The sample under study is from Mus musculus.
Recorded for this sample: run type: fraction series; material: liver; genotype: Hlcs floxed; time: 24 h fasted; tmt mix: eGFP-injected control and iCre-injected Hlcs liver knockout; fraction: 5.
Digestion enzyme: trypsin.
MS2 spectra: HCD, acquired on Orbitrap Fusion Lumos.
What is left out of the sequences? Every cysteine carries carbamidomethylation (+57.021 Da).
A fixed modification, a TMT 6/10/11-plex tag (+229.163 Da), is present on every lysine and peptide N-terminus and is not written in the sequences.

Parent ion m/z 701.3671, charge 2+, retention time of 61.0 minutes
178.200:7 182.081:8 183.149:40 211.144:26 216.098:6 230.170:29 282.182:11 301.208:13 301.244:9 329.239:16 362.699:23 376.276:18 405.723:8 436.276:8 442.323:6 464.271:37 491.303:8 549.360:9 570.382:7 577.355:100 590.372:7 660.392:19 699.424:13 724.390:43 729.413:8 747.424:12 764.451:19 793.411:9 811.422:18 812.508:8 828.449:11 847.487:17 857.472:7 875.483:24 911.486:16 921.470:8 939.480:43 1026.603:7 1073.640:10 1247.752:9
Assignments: y1 at 182.081; b1 at 301.208; b2 at 464.271; b3 at 577.355; b4 at 724.390; b5 at 811.422; b6 at 939.480; b4-64 at 660.392; b5-64 at 747.424; b5-18 at 793.411; b6-64 at 875.483; b6-18 at 921.470; a2 at 436.276; a3 at 549.360; a6 at 911.486; int PL-28 at 183.149; int PL at 211.144; int SQ at 216.098; int PLA at 282.182; whole tag at 230.170
Leading candidate: AYLM[Oxidation]SQPLAY (secure, 99%)
PTMs: oxidation on M4
Intensity explained: 69%
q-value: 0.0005
Organism: Mus musculus
Order not shown by the fragments: P7-A9